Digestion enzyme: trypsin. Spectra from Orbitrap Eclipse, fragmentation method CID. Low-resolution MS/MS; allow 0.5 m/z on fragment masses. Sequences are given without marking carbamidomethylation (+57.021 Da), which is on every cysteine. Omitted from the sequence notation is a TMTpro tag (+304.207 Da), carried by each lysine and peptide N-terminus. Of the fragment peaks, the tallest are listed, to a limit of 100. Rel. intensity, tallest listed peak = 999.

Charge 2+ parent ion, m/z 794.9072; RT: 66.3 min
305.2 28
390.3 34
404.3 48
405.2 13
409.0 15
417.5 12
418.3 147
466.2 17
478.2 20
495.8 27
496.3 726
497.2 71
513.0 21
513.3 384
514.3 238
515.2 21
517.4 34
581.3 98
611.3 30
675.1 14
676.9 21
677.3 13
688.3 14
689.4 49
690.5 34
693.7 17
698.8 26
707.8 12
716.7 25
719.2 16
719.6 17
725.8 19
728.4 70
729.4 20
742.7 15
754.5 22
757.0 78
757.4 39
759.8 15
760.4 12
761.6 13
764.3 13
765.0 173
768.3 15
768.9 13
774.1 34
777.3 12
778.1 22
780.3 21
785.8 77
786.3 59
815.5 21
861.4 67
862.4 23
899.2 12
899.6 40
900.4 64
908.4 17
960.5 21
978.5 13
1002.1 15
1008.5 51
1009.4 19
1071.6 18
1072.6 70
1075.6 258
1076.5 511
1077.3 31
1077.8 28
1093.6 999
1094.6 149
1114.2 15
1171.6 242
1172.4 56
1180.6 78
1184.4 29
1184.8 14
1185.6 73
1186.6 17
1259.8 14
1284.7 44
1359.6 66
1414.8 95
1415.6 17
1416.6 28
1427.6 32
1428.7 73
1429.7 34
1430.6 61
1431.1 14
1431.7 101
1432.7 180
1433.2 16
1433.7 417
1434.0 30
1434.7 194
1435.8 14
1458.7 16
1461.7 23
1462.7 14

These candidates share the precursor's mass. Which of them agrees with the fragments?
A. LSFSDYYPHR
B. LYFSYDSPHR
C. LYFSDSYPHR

Answer: B (LYFSYDSPHR). Matched ions (b and y): 6 for A, 16 for B and 12 for C.

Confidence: high
Matched peaks:
  496.3 y4
  611.3 y5
  861.4 y7
  1008.5 y8
  1171.6 y9
  418.3 b1
  581.3 b2
  728.4 b3
  815.5 b4
  1093.6 b6
  1180.6 b7
  1414.8 b9
  757.4 y6-NH3
  960.5 b5-H2O
  1075.6 b6-H2O
  390.3 a1
  497.2 y4 isotope
  729.4 b3 isotope
  862.4 y7 isotope
  1009.4 y8 isotope
  1094.6 b6 isotope
  1172.4 y9 isotope
  1415.6 b9 isotope